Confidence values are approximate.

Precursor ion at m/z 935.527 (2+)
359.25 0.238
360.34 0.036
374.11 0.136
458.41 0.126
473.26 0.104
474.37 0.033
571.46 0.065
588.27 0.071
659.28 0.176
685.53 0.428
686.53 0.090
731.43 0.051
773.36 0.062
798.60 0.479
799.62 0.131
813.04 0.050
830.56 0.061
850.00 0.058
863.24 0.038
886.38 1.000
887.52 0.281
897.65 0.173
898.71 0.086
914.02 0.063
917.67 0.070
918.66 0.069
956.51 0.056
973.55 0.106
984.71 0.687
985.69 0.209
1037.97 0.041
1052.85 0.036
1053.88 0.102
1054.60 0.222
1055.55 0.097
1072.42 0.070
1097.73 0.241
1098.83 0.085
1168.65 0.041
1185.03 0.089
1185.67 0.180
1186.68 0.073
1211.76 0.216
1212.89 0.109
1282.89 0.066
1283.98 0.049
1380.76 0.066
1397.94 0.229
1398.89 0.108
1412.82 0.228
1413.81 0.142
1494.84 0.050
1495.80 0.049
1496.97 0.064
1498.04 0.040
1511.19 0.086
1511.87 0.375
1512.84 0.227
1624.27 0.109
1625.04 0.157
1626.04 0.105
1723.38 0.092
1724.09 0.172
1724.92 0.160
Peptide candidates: {"(carb)-GC(cam)IVDANLSVLNLVIVK": "90%"}
Mods: carbamylation on the N-terminus and carbamidomethylation on C2
Molecular formula: C82H144N22O25S
Theoretical neutral mass: 1869.0394 Da
Share of listed intensity explained: 87%
Backbone bonds with an ion: 14 of 16
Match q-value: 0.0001
Annotated peaks:
359.25 0.238 [y_3+]
360.34 0.036 [y_3+ isotope]
374.11 0.136 [b_3+]
458.41 0.126 [y_4+]
473.26 0.104 [b_4+]
474.37 0.033 [b_4+ isotope]
571.46 0.065 [y_5+]
588.27 0.071 [b_5+]
659.28 0.176 [b_6+]
685.53 0.428 [y_6+]
686.53 0.090 [y_6+ isotope]
731.43 0.051 [unknown]
773.36 0.062 [b_7+]
798.60 0.479 [y_7+]
799.62 0.131 [y_7+ isotope]
813.04 0.050 [unknown]
830.56 0.061 [unknown]
850.00 0.058 [unknown]
863.24 0.038 [unknown]
886.38 1.000 [b_8+]
887.52 0.281 [b_8+ isotope]
897.65 0.173 [y_8+]
898.71 0.086 [y_8+ isotope]
914.02 0.063 [unknown]
917.67 0.070 [unknown]
918.66 0.069 [unknown]
956.51 0.056 [b_9-NH3+]
973.55 0.106 [b_9+]
984.71 0.687 [y_9+]
985.69 0.209 [y_9+ isotope]
1037.97 0.041 [unknown]
1052.85 0.036 [unknown]
1053.88 0.102 [unknown]
1054.60 0.222 [b_10-H2O+]
1055.55 0.097 [unknown]
1072.42 0.070 [b_10+]
1097.73 0.241 [y_10+]
1098.83 0.085 [y_10+ isotope]
1168.65 0.041 [b_11-NH3+]
1185.03 0.089 [unknown]
1185.67 0.180 [b_11+]
1186.68 0.073 [b_11+ isotope]
1211.76 0.216 [y_11+]
1212.89 0.109 [y_11+ isotope]
1282.89 0.066 [y_12+]
1283.98 0.049 [y_12+ isotope]
1380.76 0.066 [unknown]
1397.94 0.229 [y_13+]
1398.89 0.108 [y_13+ isotope]
1412.82 0.228 [b_13+]
1413.81 0.142 [b_13+ isotope]
1494.84 0.050 [b_14-NH3+]
1495.80 0.049 [b_14-NH3+ isotope]
1496.97 0.064 [y_14+]
1498.04 0.040 [y_14+ isotope]
1511.19 0.086 [unknown]
1511.87 0.375 [b_14+]
1512.84 0.227 [b_14+ isotope]
1624.27 0.109 [unknown]
1625.04 0.157 [b_15+]
1626.04 0.105 [b_15+ isotope]
1723.38 0.092 [unknown]
1724.09 0.172 [b_16+]
1724.92 0.160 [b_16+ isotope]

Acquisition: Organisms in this study: Homo sapiens and Mus musculus. Peptides were generated by digestion with trypsin. The fragment scans are low resolution (about ±0.5 m/z).